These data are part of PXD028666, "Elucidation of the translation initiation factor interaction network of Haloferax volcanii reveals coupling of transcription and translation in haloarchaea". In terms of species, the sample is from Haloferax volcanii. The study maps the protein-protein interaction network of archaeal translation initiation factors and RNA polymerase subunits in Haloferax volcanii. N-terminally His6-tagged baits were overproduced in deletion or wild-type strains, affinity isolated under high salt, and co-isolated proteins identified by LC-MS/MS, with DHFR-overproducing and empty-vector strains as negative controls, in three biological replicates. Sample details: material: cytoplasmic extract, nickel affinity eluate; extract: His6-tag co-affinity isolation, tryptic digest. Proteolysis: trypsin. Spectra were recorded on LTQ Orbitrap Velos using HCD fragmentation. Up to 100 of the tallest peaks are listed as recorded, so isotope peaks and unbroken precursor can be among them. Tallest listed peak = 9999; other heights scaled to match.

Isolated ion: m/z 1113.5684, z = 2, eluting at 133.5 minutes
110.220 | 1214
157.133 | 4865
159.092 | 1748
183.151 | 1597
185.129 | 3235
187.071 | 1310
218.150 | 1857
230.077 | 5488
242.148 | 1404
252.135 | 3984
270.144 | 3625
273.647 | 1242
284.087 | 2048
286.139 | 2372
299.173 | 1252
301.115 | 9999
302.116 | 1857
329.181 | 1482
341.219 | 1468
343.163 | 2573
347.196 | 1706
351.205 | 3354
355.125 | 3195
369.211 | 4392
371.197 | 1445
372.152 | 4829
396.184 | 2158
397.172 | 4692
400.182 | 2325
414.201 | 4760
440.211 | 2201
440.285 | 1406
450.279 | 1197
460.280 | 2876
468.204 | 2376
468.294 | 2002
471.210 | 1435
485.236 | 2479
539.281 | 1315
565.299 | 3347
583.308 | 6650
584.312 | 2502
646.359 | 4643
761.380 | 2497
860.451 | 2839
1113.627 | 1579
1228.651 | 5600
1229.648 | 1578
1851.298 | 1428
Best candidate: ALNDAVEADVPATVVDWLEAK 0.99
Calculated monoisotopic mass: 2225.1216 Da; Precursor mass error: +0.3 ppm; Bond coverage: 11 of 20; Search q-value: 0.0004; Taxon: Haloferax volcanii; Precursor neutral mass: 2225.122 Da
What each peak is: a_2 at 157.133 | immonium W at 159.092 | b_2 at 185.129 | y_2 at 218.150 | internal-PAT-H2O at 252.135 | internal-PAT at 270.144 | internal-DAV at 286.139 | b_3 at 299.173 | internal-NDA at 301.115 | internal-NDA iso1 at 302.116 | y_3-H2O at 329.181 | internal-LND at 343.163 | y_3 at 347.196 | internal-VPAT at 369.211 | b_4-H2O at 396.184 | b_4-NH3 at 397.172 | internal-NDAV at 400.182 | b_4 at 414.201 | y_4 at 460.280 | b_5-NH3 at 468.204 | b_5 at 485.236 | internal-PATVVD at 583.308 | internal-PATVVD iso1 at 584.312 | y_5 at 646.359 | y_6 at 761.380 | y_7 at 860.451 | y_11 at 1228.651 | y_11 iso1 at 1229.648